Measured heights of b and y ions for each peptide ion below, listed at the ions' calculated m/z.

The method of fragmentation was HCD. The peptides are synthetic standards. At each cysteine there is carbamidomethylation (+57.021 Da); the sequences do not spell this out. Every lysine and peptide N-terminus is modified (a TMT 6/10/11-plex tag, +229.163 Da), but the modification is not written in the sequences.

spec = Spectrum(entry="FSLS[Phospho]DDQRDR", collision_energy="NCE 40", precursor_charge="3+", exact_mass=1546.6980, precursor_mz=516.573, data=[(175.119, 35, "y1"), (223.627, 2, "y3++"), (287.656, 100, "y4++"), (290.146, 10, "y2"), (345.170, 25, "y5++"), (377.239, 14, "b1"), (464.271, 16, "b2"), (577.355, 3, "b3")])

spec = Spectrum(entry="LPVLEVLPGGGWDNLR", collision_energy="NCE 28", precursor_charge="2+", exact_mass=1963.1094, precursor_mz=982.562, data=[(175.119, 5, "y1"), (288.203, 1, "y2"), (343.254, 100, "b1"), (402.246, 18, "y3"), (440.307, 2, "b2"), (539.375, 11, "b3"), (652.460, 10, "b4"), (781.502, 12, "b5"), (811.438, 8, "y15++"), (817.395, 1, "y7"), (874.417, 2, "y8"), (880.570, 16, "b6"), (971.469, 46, "y9"), (993.655, 32, "b7"), (1084.553, 12, "y10"), (1183.622, 9, "y11"), (1312.664, 8, "y12"), (1425.749, 6, "y13"), (1524.817, 1, "y14"), (1562.878, 4, "b13"), (1621.870, 36, "y15")])

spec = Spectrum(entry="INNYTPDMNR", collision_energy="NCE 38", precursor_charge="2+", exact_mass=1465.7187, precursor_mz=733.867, data=[(175.119, 39, "y1"), (289.162, 5, "y2"), (343.254, 29, "b1"), (420.202, 100, "y3"), (457.297, 19, "b2"), (535.229, 2, "y4"), (571.340, 33, "b3"), (632.282, 17, "y5"), (733.330, 6, "y6"), (835.451, 26, "b5"), (896.393, 6, "y7"), (1010.436, 6, "y8"), (1047.531, 19, "b7"), (1124.479, 16, "y9"), (1178.571, 2, "b8")])

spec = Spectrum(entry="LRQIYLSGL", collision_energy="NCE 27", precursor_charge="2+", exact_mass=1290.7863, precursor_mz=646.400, data=[(132.102, 10, "y1"), (189.123, 15, "y2"), (276.155, 24, "y3"), (343.254, 6, "b1"), (389.239, 8, "y4"), (452.284, 19, "b5++"), (508.826, 47, "b6++"), (552.342, 100, "b7++"), (580.853, 65, "b8++"), (740.498, 10, "b4"), (903.561, 16, "b5"), (1016.645, 20, "b6"), (1103.677, 10, "b7")])

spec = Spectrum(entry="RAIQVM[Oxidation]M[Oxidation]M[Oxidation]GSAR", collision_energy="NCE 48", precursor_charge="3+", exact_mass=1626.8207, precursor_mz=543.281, data=[(175.119, 61, "y1"), (193.639, 25, "b1++"), (229.158, 16, "b2++"), (246.156, 18, "y2"), (269.126, 2, "y5++"), (285.700, 17, "b3++"), (333.188, 10, "y3"), (349.729, 100, "b4++"), (386.271, 18, "b1"), (390.210, 49, "y4"), (399.263, 39, "b5++"), (457.308, 8, "b2"), (472.781, 16, "b6++"), (537.245, 3, "y5"), (570.393, 20, "b3"), (698.451, 19, "b4"), (797.519, 6, "b5")])

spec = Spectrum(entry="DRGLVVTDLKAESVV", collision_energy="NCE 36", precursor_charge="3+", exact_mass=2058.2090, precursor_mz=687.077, data=[(118.086, 9, "y1"), (217.155, 13, "y2"), (251.153, 8, "b2++"), (279.664, 4, "b3++"), (336.206, 5, "b4++"), (345.197, 9, "b1"), (385.740, 19, "b5++"), (435.274, 24, "b6++"), (485.798, 8, "b7++"), (501.298, 4, "b2"), (543.311, 100, "b8++"), (599.853, 9, "b9++"), (770.472, 11, "b5"), (778.482, 24, "b10++"), (814.001, 12, "b11++"), (861.524, 8, "y6"), (878.522, 27, "b12++"), (922.038, 31, "b13++"), (971.572, 7, "b14++"), (974.608, 14, "y7"), (1085.615, 9, "b8"), (1089.635, 6, "y8"), (1190.683, 5, "y9"), (1198.699, 4, "b9")])

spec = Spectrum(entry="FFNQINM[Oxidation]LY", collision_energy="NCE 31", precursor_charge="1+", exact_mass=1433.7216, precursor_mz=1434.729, data=[(377.239, 21, "b1"), (524.307, 19, "b2"), (638.350, 37, "b3"), (766.409, 100, "b4"), (879.493, 59, "b5"), (993.536, 66, "b6"), (1140.571, 13, "b7"), (1253.655, 6, "b8")])

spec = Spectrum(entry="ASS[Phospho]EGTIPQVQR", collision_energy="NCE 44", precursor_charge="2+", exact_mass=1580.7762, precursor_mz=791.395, data=[(175.119, 100, "y1"), (301.207, 82, "b1"), (303.178, 21, "y2"), (388.239, 30, "b2"), (402.246, 16, "y3"), (530.305, 5, "y4"), (627.357, 61, "y5"), (740.441, 13, "y6"), (898.510, 22, "y8"), (1027.553, 4, "y9")])

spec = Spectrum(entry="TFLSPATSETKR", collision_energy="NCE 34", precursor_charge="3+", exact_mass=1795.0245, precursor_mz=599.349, data=[(175.119, 75, "y1"), (266.692, 10, "y2++"), (317.216, 69, "y3++"), (331.218, 60, "b1"), (381.737, 6, "y4++"), (425.253, 11, "y5++"), (475.777, 9, "y6++"), (478.286, 53, "b2"), (511.296, 4, "y7++"), (559.822, 61, "y8++"), (591.370, 71, "b3"), (603.338, 65, "y9++"), (633.424, 11, "y3"), (659.880, 32, "y10++"), (678.402, 100, "b4"), (733.414, 44, "y11++"), (775.455, 9, "b5"), (811.464, 42, "b11++"), (846.492, 22, "b6"), (849.499, 10, "y5"), (947.540, 4, "b7"), (950.547, 9, "y6"), (1021.584, 4, "y7"), (1118.637, 30, "y8"), (1163.615, 6, "b9"), (1205.669, 11, "y9"), (1318.753, 3, "y10")])